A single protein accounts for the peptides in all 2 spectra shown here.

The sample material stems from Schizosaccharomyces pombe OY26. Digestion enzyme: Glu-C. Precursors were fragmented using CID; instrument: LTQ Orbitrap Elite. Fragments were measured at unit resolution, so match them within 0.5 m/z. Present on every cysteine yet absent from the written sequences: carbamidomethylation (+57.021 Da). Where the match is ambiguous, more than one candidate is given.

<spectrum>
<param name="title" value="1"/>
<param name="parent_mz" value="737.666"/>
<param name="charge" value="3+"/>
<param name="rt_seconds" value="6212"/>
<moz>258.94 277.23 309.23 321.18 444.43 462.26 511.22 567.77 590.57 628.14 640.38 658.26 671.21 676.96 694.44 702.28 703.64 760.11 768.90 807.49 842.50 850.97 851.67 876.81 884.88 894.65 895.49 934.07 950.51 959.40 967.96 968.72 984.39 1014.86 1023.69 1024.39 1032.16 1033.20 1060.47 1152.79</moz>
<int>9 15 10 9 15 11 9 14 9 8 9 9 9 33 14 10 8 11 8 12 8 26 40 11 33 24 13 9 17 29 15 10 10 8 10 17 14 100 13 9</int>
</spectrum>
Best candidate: (ac)-SSQVSYLSTRGGSSNFSFEE - 0.99
Identified fragments:
mz,ion
277.23,y2
511.22,y4
658.26,y5
1060.47,y10
884.88,y16++
934.07,y17++
444.43,b4
694.44,b6
807.49,b7
676.96,b13++
850.97,b16++
967.96,b18++
640.38,y5-H2O
1023.69,b19-H2O++
894.65,b17++ or b8

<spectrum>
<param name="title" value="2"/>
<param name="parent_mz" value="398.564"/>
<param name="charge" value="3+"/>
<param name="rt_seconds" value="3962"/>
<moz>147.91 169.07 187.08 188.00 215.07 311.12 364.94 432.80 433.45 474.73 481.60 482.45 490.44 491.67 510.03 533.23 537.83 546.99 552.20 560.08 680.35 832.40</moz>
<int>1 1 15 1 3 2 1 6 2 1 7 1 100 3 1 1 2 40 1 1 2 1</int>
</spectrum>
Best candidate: TIDAIKKIYE - 0.99
Identified fragments:
mz,ion
680.35,y5
432.80,y7++
490.44,y8++
546.99,y9++
215.07,b2
187.08,a2

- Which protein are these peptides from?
  Threonine synthase (thrc, Q42598).

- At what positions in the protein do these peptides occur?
  SSQVSYLSTRGGSSNFSFEE (2-21), TIDAIKKIYE (404-413).

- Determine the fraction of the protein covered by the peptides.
  6% coverage, from 30 of 514 residues.